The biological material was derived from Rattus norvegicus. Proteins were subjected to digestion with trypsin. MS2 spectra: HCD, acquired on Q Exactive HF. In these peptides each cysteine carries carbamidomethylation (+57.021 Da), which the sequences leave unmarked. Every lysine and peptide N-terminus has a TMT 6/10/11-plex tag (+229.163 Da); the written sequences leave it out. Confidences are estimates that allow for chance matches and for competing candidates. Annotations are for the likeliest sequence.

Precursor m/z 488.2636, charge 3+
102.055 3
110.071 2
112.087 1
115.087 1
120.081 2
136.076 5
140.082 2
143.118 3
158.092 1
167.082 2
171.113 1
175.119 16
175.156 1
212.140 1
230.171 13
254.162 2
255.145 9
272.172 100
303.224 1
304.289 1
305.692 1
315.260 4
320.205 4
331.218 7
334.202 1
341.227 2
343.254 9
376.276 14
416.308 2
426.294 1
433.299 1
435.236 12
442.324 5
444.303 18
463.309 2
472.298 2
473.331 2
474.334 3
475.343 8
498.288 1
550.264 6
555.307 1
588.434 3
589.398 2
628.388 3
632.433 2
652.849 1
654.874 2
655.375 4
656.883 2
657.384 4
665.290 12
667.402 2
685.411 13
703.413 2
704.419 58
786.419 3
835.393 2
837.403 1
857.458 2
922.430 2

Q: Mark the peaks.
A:
ion	m/z
y(1)	175.119
y(2)	272.172
y(3)	435.236
y(4)	550.264
y(5)	665.290
y(7)	835.393
y(8)	922.430
b(1)	331.218
b(2)	444.303
b(4)	628.388
b(5)	685.411
y(1)-NH3	158.092
y(2)-H2O	254.162
y(2)-NH3	255.145
b(2)-H2O	426.294
b(5)-H2O	667.402
a(1)	303.224
a(2)	416.308
internal GL-CO	143.118
internal GL	171.113
Imm-R-NH3	112.087
Imm-Y	136.076
cleaved tag	230.171

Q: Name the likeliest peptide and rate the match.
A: TLPSGLDDYPR
Conf.: 99%
Alternatives: none found